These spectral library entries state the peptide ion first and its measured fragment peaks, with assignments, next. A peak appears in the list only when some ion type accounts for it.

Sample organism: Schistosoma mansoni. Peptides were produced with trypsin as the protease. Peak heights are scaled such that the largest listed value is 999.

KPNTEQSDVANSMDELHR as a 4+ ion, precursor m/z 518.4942
<pre>
175.119(488) = y1
209.128(54) = b2-NH3
226.156(93) = b2
273.119(42) = int. ANS
302.134(68) = int. SDV
312.177(322) = y2
425.263(234) = y3
441.246(156) = b4
442.195(80) = b8-NH3²⁺
552.279(74) = b5-H2O
554.306(521) = y4
570.289(483) = b5
669.330(999) = y5
698.343(118) = b6
800.372(537) = y6
887.403(652) = y7
900.405(422) = b8
984.421(74) = y8-NH3
1001.445(200) = y8
1055.452(76) = y9-NH3
1072.480(213) = y9
</pre>
Estimated probability: 0.99

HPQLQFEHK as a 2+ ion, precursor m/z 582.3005
<pre>
84.045(96) = E-H2O immonium
84.081(466) = K-NH3 immonium
86.097(839) = L/I immonium
101.071(108) = Q immonium
102.055(63) = E immonium
110.071(999) = H immonium
120.081(204) = F immonium
129.102(894) = y1-H2O
130.086(115) = y1-NH3
147.112(165) = y1
235.119(171) = b2
266.161(77) = y2-H2O
284.171(121) = y2
339.203(46) = int. PQL
345.166(155) = b3-H2O
801.431(39) = y6
862.421(70) = b7-H2O
880.424(45) = b7
999.480(50) = b8-H2O
1026.536(92) = y8
</pre>
Estimated probability: 0.99

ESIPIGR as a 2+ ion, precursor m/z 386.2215
<pre>
70.066(229) = P immonium
84.045(28) = E-H2O immonium
86.097(785) = L/I immonium
102.056(24) = a1
112.087(14) = R-NH3 immonium
175.119(75) = y1
183.149(91) = int. IP-CO
189.087(30) = a2
199.071(77) = b2-H2O
211.144(27) = int. IP
215.114(12) = y2-NH3
217.082(51) = b2
232.140(106) = y2
312.156(13) = b3-H2O
345.225(145) = y3
424.267(36) = y4-H2O
425.251(41) = y4-NH3
442.277(999) = y4
555.361(33) = y5
642.392(11) = y6
</pre>
Estimated probability: 0.99